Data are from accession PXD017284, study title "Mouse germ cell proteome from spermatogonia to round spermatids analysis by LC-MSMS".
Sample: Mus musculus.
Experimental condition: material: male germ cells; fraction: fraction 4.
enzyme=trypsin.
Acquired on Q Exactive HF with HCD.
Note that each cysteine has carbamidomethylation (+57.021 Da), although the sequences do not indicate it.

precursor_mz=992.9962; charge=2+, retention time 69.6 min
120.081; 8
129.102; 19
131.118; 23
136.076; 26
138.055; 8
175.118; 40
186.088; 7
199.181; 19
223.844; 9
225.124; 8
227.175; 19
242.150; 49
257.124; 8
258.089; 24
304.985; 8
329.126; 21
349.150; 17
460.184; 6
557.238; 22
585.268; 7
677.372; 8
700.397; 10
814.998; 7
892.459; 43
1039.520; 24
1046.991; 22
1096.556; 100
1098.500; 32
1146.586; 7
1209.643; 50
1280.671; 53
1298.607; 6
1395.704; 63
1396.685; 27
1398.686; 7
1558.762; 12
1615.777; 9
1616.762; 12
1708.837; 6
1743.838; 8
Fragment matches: {"Imm-F": 120.081, "Imm-Y": 136.076, "y1": 175.118, "int(QG)": 186.088, "b2-17": 225.124, "b2": 242.150, "int(QQ)": 257.124, "int(QGY)": 349.150, "y6": 677.372, "y8": 892.459, "y9": 1039.520, "y10": 1096.556, "y11": 1209.643, "y12": 1280.671, "y13": 1395.704, "y14": 1558.762, "y15": 1615.777, "y16": 1743.838}
Suggested sequence: LQQGYN(+0.98)AIGFSQGGQFLR
Confidence in the match: 0.99
Modifications: deamidation on N6; Elemental formula: C89H133N25O27; Monoisotopic mass: 1983.9803 Da; Precursor error: -1.2 ppm; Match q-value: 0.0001; Protein: Palmitoyl-protein thioesterase 1 (Ppt1, O88531); Protein positions: 105-122; Protein's organism: Mus musculus; Observed mass: 1983.978 Da